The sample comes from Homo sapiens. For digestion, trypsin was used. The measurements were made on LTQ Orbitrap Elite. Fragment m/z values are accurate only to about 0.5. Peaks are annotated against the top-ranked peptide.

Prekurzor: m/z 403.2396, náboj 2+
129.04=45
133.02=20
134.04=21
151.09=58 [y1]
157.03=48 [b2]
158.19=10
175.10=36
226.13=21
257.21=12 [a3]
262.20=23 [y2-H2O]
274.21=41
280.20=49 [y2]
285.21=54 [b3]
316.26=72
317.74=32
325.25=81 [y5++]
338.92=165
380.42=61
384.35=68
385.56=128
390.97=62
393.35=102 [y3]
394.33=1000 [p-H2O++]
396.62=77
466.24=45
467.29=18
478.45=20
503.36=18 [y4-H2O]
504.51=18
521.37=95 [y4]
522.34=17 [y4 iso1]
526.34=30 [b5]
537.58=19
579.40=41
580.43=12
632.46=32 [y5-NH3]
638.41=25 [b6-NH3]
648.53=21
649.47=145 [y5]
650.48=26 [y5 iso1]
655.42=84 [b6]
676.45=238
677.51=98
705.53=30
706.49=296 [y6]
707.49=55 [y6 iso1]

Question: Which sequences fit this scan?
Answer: VGQQLEK[Label:2H(4)]
P(correct): 0.99

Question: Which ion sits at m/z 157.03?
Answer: m/z 157.03 is due to b2, that is, the first 2 residues (VG), charge 1+.

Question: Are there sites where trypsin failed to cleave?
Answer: No missed cleavages.